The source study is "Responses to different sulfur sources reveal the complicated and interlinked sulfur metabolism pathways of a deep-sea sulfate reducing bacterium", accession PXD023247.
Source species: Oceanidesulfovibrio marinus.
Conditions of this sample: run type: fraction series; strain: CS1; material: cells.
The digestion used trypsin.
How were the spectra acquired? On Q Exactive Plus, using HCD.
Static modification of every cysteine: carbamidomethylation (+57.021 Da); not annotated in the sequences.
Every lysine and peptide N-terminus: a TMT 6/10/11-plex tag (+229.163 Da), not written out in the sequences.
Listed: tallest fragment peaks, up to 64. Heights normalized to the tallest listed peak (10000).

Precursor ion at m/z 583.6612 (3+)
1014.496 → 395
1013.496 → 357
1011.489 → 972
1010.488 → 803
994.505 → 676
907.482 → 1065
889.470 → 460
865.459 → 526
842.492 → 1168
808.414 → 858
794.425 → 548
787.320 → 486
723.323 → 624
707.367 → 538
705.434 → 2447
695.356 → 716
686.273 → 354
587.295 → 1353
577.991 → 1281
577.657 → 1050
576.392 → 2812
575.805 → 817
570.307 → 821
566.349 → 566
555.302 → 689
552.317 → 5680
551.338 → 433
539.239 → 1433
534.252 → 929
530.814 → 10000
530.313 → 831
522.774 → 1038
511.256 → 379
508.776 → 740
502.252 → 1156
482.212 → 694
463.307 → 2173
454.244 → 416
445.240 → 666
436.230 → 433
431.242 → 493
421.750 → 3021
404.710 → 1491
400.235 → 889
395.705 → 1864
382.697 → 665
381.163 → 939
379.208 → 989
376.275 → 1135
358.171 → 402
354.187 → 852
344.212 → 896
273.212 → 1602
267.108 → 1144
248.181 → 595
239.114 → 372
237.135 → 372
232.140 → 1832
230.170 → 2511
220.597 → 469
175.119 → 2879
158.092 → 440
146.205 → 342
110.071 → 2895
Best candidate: NPEHTVHELSK, 99%
Mods: only the fixed ones | Cleavages seen: 9 of 10 | Protein: 4Fe-4S dicluster domain-containing protein (E8L03_08250, A0ABX6NH36) | Location: 204-214 | Order not fixed by the main ion series: P2-E3
Labelled peaks:
421.750  y5++
110.071  immonium H
576.392  y3
230.170  cleaved tag
705.434  y4
463.307  y2
395.705  b5-H2O++
404.710  b5++
587.295  b8++
577.991  precursor-H2O+++ M+1
842.492  y5
376.275  y1
907.482  b6
577.657  precursor-H2O+++
522.774  b7++
344.212  b1
808.414  b5
354.187  b4++
570.307  b3
445.240  b6-H2O++
707.367  b4
889.470  b6-H2O
454.244  b6++